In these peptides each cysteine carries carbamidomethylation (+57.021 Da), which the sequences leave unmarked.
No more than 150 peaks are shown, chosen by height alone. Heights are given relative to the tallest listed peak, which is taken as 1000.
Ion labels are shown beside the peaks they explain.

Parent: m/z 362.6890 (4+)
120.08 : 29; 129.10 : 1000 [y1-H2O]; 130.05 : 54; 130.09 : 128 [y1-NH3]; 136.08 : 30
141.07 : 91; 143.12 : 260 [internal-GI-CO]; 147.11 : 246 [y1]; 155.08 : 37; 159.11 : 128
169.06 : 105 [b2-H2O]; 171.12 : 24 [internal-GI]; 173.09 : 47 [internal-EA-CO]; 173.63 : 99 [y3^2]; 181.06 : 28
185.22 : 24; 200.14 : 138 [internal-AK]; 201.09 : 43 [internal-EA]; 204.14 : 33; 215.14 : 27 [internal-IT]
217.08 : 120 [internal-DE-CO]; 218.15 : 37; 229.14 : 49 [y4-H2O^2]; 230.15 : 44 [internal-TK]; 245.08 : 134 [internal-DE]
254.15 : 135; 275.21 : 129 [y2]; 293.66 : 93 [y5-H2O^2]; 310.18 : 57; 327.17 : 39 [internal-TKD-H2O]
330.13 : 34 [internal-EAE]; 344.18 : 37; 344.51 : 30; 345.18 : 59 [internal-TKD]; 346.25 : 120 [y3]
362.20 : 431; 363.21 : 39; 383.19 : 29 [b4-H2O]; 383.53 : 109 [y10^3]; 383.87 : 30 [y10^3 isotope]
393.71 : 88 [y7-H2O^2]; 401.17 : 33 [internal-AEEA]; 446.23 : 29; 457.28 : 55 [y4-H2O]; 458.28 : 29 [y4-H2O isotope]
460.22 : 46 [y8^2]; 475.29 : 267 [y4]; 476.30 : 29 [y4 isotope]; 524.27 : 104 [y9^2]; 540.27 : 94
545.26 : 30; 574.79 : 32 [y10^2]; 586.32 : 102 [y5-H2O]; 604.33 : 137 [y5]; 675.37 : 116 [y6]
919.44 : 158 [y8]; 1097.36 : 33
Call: EGITKDEAEEAKK
Match confidence: secure
Next best: none
Modified residues: none | Chemical formula: C60H102N16O25 | Theoretical neutral mass: 1446.7202 Da | Bond coverage: 9 of 12 | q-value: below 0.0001 | Observed mass: 1446.727 Da

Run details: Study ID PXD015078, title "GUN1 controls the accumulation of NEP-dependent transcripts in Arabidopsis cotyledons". The sample analysed here came from Arabidopsis thaliana. Protein cleavage by trypsin. Acquisition instrument: Q Exactive.